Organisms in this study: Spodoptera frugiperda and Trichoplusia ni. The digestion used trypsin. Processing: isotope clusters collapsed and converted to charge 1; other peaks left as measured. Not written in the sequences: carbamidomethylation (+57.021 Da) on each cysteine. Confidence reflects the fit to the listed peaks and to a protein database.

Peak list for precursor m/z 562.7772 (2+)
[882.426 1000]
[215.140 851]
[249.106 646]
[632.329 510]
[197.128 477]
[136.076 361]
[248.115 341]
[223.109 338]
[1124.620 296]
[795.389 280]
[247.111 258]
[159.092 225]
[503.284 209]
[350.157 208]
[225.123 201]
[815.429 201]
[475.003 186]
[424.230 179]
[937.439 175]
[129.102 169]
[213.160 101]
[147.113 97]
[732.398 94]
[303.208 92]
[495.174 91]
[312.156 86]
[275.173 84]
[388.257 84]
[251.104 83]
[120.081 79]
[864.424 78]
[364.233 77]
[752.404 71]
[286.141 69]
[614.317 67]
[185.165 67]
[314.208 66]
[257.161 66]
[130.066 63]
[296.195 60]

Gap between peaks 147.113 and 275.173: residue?
With a residue mass of 128.059, glutamine (Q) matches the gap of 128.060.

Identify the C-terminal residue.
K, lysine.

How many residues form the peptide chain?
Residue count: 9.

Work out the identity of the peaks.
y1-H2O+ 129.10; imm(Y) 136.08; y1+ 147.11; a2+ 215.14; SY-CO internal 223.11; b2-H2O+ 225.12; SY internal 251.10; y2-H2O+ 257.16; y2+ 275.17; b3-H2O+ 312.16; y3+ 388.26; SYED internal 495.17; y4+ 503.28; y5-H2O+ 614.32; y5+ 632.33; y6+ 795.39; y7-H2O+ 864.42; y7+ 882.43

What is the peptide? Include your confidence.
EISYEDLQK (confidence 0.99)

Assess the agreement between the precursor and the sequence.
Using the theoretical m/z of 562.7771, one obtains an error of +0.1 ppm.

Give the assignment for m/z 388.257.
The ion y3+ gives the peak at m/z 388.257; it corresponds to the last 3 residues (LQK), charge 1+.

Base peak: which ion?
For m/z 882.426, the assignment is y7+: the last 7 residues (SYEDLQK), charge 1+.

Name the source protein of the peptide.
Ubiquitin carboxyl-terminal hydrolase (LOC118264130, A0A9R0F328, Spodoptera frugiperda), residues 450 to 458; number of other genes with the same peptide: 2.